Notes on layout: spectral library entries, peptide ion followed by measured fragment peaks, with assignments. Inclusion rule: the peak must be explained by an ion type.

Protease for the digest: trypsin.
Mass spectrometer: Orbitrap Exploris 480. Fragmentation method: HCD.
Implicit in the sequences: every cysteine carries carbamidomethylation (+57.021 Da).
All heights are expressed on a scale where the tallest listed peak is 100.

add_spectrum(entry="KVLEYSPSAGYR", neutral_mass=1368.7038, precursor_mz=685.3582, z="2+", mz_array=[1241.614, 1142.548, 1029.463, 900.419, 737.358, 650.328, 341.256, 228.170, 175.119, 136.076, 102.055, 101.107], intensity_array=[32, 100, 46, 53, 35, 36, 10, 13, 12, 30, 12, 14], label=["y11", "y10", "y9", "y8", "y7", "y6", "b3", "b2", "y1", "imm(Y)", "imm(E)", "a1"])
Confidence: high